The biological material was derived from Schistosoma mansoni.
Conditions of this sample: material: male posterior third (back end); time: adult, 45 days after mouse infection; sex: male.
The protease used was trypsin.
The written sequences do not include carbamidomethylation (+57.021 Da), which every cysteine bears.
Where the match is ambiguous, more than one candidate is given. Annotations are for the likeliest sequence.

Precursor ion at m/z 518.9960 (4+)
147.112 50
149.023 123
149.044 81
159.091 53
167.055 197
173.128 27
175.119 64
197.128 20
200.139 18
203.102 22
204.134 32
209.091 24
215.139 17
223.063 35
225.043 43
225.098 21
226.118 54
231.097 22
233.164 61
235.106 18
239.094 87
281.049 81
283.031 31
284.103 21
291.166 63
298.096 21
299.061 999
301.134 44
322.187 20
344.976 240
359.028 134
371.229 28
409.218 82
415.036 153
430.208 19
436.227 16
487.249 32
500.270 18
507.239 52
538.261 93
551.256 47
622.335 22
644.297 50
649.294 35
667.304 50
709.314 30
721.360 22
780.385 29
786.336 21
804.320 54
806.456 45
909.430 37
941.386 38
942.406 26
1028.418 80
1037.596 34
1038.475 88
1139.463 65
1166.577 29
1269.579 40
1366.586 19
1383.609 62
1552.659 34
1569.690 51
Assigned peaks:
y1 +K 147.112
y2 +G 204.134
y3 +S 291.166
y5 +SE 507.239
y6 +H 644.297
y8 +HC 941.386
y9 +S 1028.418
y12 +NLQ 1383.609
y13 +W 1569.690
y12-NH3 1366.586
y13-NH3 1552.659
b4-NH3 487.249
a2 233.164
imm W 159.091
Ranked matches:
  LFDKWNLQSHCHSESGK (confidence 0.99)
Modifications: only the fixed ones; Calculated monoisotopic mass: 2071.9534 Da; Mass error: +0.7 ppm; Explained intensity: 16%; Measured neutral mass: 2071.955 Da